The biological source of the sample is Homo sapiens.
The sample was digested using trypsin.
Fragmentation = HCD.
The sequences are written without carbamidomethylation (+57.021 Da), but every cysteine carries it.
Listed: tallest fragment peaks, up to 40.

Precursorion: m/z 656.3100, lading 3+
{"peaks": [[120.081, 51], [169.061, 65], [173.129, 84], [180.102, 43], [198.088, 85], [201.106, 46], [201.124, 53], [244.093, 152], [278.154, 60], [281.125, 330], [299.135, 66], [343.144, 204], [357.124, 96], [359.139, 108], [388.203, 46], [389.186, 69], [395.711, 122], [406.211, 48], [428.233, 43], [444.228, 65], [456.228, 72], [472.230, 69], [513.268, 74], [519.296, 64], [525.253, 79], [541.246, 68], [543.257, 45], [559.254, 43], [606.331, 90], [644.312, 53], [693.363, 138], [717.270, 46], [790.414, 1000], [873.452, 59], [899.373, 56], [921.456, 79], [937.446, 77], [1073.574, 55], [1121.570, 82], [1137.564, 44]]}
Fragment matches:
m/z 790.414: y(7)
m/z 343.144: PMN internal
m/z 244.093: b(3)
m/z 693.363: y(6)
m/z 395.711: y(7)++
m/z 357.124: b(4)-H2O
m/z 606.331: y(5)
m/z 173.129: IS-CO internal
m/z 937.446: y(8)
m/z 513.268: PSSLQ internal
m/z 456.228: PMNI internal
m/z 389.186: y(3)-NH3
m/z 169.061: b(2)-H2O
m/z 519.296: y(4)
m/z 278.154: y(2)
m/z 873.452: y(8)-CH4SO
m/z 899.373: b(9)-H2O
m/z 644.312: PSSLQM internal
m/z 201.124: IS internal
m/z 406.211: y(3)
m/z 717.270: b(7)
m/z 388.203: y(3)-H2O
m/z 543.257: PMNIS internal
m/z 1137.564: y(10)
Sequences that fit:
  EGGMPMNISIM(ox)PSSLQMK, 95%
Molecular formula: C81H139N21O27S4
Intensity explained: 68%
Cleavages seen: 10 of 17
Source protein: E3 ubiquitin-protein ligase E3D (UBE3D, Q7Z6J8)
Precursor neutral mass: 1965.908 Da
Residues whose order the peaks leave open: E1-G3, M4-N7, S9-I10, M17-K18